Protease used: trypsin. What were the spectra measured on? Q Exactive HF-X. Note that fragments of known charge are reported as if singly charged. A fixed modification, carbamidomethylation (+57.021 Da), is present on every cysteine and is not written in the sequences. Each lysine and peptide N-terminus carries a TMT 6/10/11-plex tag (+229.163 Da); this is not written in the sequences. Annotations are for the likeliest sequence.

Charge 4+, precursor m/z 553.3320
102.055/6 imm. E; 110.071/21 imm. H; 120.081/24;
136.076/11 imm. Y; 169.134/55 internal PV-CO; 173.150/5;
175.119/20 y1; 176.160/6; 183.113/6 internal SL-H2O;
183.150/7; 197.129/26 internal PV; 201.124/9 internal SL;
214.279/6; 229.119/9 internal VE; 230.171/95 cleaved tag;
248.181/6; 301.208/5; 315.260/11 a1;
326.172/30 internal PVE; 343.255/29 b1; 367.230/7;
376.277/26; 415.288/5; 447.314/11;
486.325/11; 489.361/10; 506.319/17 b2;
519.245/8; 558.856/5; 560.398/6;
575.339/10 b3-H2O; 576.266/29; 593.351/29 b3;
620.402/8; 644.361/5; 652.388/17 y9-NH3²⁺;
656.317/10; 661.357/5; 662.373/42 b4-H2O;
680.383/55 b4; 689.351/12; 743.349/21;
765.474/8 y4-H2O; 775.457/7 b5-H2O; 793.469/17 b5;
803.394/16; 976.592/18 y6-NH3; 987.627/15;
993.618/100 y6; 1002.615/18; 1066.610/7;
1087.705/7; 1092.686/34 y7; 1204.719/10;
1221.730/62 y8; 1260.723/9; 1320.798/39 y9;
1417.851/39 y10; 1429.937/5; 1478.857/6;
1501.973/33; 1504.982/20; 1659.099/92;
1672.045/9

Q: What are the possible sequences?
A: IYSSLPVEVPLNHKR [very strong, 99%]